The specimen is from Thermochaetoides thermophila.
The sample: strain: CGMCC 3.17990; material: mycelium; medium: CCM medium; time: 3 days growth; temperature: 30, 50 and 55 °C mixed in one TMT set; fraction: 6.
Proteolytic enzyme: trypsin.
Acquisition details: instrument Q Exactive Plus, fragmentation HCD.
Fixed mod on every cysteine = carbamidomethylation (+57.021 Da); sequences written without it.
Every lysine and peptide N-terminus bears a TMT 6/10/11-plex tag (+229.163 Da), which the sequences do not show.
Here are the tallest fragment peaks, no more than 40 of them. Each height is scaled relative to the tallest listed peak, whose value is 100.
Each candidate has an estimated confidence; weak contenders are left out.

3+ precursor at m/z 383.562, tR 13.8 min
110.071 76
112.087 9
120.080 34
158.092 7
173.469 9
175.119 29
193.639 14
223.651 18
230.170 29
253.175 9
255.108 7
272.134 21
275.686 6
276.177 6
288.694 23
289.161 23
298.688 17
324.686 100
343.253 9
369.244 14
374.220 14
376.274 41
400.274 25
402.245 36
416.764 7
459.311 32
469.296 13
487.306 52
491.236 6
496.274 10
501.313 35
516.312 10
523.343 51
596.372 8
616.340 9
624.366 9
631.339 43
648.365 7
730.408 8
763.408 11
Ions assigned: 175.12 y1, 289.16 y2, 402.25 y3, 501.31 y4, 616.34 y5, 763.41 y6, 193.64 b1++, 648.37 b3, 324.69 b3++, 374.22 b4++, 158.09 y1-NH3, 272.13 y2-NH3, 516.31 b2-NH3, 631.34 b3-NH3, 730.41 b4-NH3, 112.09 imm. R-NH3, 120.08 imm. F, 230.17 tag ion
Peptide: RFDVINR, high, 99%
Modified residues: only the fixed ones
Share of listed intensity explained: 50%
Bond coverage: 6 of 6
Protein match: SGNH hydrolase-type esterase domain-containing protein (CTHT_0024070, G0S548)
Protein positions: 39-45
Observed mass: 1147.664 Da
Residues whose order the peaks leave open: none